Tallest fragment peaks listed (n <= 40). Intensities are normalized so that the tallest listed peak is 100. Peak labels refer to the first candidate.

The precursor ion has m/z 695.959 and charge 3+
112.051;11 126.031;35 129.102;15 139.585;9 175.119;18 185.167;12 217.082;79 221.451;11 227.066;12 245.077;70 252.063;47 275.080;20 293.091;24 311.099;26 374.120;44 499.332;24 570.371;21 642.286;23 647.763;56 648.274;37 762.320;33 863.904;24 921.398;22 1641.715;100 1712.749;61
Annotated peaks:
175.12: y1+
499.33: y4+
570.37: y5+
642.29: y11++
1641.72: y14+
1712.75: y15+
921.40: y16++
245.08: b2+
374.12: b3+
762.32: y13-NH3++
227.07: b2-H2O+
217.08: a2+
Likeliest peptide: DEEATQES[Phospho]STDNEAPVKR (0.35); or DEEATQESS[Phospho]TDNEAPVKR (0.30); or DEEATQESST[Phospho]DNEAPVKR (0.20)
Positional isomers that this scan does not fully resolve.
Source protein: High mobility group protein HMGI-C-like (A0A913XIB5)
Observed mass: 2084.855 Da

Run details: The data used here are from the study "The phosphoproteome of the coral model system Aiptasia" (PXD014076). Sample from Exaiptasia diaphana. The sample: material: whole anemones; extract: TiO2 phosphopeptide enrichment after high pH fractionation. Proteolysis: trypsin. Processing: isotope clusters collapsed and converted to charge 1; other peaks left as measured.